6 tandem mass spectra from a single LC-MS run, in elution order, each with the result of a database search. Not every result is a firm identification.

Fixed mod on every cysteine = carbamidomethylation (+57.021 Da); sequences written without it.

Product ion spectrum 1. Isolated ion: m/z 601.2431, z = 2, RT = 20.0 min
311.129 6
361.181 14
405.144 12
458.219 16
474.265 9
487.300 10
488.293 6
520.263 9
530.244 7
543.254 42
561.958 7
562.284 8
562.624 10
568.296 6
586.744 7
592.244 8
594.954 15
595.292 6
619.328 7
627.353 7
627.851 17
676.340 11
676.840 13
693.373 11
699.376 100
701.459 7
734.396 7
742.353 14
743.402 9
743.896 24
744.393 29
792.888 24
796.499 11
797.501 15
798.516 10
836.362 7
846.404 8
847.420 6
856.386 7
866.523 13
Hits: {"STS[+79.9663]M[+15.9949]PQLGER": "moderate", "S[+79.9663]TSM[+15.9949]PQLGER": "very low", "ST[+79.9663]SM[+15.9949]PQLGER": "very low"}
The fragments leave the site open.
From protein: Phosphatidylcholine transfer protein (PCTP, Q9UKL6); Protein positions: 137-146
Labelled peaks under the best match:
699.376	y6
458.219	y8-H3PO4++
361.181	y3
405.144	b4-H3PO4
474.265	y4
592.244	parent-H2O++
846.404	y7

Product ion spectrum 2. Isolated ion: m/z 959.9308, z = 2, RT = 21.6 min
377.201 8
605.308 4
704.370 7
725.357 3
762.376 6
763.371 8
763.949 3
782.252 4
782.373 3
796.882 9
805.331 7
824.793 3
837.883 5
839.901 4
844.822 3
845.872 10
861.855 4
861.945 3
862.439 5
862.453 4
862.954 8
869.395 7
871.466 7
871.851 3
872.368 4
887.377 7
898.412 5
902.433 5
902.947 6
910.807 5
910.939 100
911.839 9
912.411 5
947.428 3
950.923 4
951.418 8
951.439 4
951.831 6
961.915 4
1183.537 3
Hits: {"LDS[+79.9663]PSRS[+79.9663]PSKVEVTEK": "low", "LDS[+79.9663]PSRSPS[+79.9663]KVEVTEK": "low"}
The fragments leave the site open.
From protein: Phospholipid transfer protein C2CD2L (C2CD2L, O14523); Protein positions: 462-477
Labelled peaks under the best match:
910.939	parent-H3PO4++
845.872	y14++
796.882	y14-H3PO4++
951.418	parent-NH3++
377.201	y3
805.331	b7-H3PO4
704.370	y6
762.376	y13++
837.883	b15-H3PO4++
605.308	y5
950.923	parent-H2O++
1183.537	y10

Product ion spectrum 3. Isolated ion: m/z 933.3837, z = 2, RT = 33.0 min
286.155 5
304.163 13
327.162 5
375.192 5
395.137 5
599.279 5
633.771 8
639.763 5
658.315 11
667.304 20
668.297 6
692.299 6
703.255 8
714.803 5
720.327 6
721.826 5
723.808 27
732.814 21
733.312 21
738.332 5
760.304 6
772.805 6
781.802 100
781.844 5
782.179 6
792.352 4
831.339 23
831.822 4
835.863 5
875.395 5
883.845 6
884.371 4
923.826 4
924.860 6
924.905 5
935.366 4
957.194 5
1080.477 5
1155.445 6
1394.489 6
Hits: {"GFVPAGESS[+79.9663]SEAGGENYK": "very low", "GFVPAGESSS[+79.9663]EAGGENYK": "very low", "GFVPAGES[+79.9663]SSEAGGENYK": "very low"}
The fragments leave the site open.
From protein: Latent-transforming growth factor beta-binding protein 1 (LTBP1, Q14766); Protein positions: 1406-1423
Labelled peaks under the best match:
781.802	y15++
831.339	y16++
733.312	y15-H3PO4++ M+1
732.814	y15-H3PO4++
667.304	y6
304.163	b3
658.315	b7
720.327	y7-H2O
924.860	parent-NH3++
1394.489	y13
772.805	y15-H2O++
738.332	y7
286.155	b3-H2O

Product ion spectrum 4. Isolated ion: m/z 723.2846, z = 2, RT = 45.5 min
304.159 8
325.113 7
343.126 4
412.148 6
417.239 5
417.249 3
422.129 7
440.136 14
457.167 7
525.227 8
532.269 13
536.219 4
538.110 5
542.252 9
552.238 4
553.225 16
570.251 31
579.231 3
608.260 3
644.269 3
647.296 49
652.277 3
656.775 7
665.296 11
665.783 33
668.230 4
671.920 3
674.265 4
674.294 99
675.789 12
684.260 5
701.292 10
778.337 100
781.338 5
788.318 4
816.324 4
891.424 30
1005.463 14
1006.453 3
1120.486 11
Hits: {"GS[+79.9663]TDNLMDDIER": "moderate", "GST[+79.9663]DNLMDDIER": "very low"}
The fragments leave the site open.
From protein: T-complex protein 1 subunit theta (CCT8, P50990); Protein positions: 379-390
Labelled peaks under the best match:
778.337	y6
674.294	parent-H3PO4++
647.296	y5
570.251	b6-H3PO4
891.424	y7
1005.463	y8
532.269	y4
1120.486	y9
701.292	b7-H3PO4
304.159	y2
457.167	b5-H3PO4
538.110	b5-NH3
668.230	b6
816.324	b8-H3PO4
552.238	y9-NH3++
343.126	b4-H3PO4
417.249	y3

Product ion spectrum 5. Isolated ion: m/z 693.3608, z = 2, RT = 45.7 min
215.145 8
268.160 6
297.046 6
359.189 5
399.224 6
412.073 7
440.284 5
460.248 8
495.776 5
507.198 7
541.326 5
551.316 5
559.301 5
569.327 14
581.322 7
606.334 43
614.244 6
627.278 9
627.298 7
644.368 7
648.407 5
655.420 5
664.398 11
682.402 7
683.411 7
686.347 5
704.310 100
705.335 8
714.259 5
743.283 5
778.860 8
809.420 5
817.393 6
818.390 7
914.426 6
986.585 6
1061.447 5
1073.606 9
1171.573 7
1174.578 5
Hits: {"TISGPLIPPAS[+79.9663]PR": "high"}
PTMs: phosphorylation on S11; Molecular formula: C59H101N16O20P; Calculated monoisotopic mass: 1384.7116 Da; Cleavages seen: 4 of 12; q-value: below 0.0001; From protein: WAS/WASL-interacting protein family member 3 (WIPF3, A6NGB9); Protein positions: 139-151; Order not fixed by the main ion series: T1-I2, S3-G4, P5-L6, P8-R13
Labelled peaks:
704.310	y6
606.334	y6-H3PO4
569.327	b6
664.398	b7-H2O
1073.606	y11-H3PO4
644.368	parent-H3PO4++
1171.573	y11
682.402	b7
986.585	y10-H3PO4
817.393	y7
551.316	b6-H2O
359.189	b4

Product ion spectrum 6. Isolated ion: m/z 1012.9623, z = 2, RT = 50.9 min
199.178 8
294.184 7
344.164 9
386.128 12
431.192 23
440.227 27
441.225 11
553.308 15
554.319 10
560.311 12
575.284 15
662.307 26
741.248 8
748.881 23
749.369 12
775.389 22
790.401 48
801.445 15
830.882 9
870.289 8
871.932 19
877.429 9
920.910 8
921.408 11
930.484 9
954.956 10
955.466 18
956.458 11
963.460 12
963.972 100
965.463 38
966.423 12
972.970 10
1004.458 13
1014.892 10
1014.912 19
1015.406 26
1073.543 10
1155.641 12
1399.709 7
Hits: {"SPYT[+79.9663]PDEPKEPIWVMR": "very high"}
PTMs: phosphorylation on T4; Molecular formula: C89H134N21O29PS; Calculated monoisotopic mass: 2023.9115 Da; Cleavages seen: 7 of 15; From protein: Amyloid-beta A4 precursor protein-binding family A member 1 (APBA1, Q02410); Protein positions: 367-382; Order not fixed by the main ion series: S1-P2, Y3-T4, P8-K9, P11-R16
Labelled peaks:
963.972	parent-H3PO4++
790.401	y13-H3PO4++
431.192	b4-H3PO4
748.881	y12++
871.932	y14-H3PO4++
801.445	y6
1004.458	parent-NH3++
1155.641	y9
921.408	y14++ M+1
830.882	y13-NH3++
930.484	y7
920.910	y14++
741.248	b6
870.289	b7
1399.709	y11

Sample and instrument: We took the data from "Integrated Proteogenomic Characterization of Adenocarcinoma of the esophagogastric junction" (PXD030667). Species sampled: Homo sapiens. Tissue ground in liquid nitrogen, Triton X-100 lysis, TCA precipitation, trypsin digestion; IMAC phosphopeptide enrichment for phosphoproteome; nanoElute nanoLC on 25 cm C18 column, timsTOF Pro in PASEF mode. The peptides come from proteins digested with trypsin.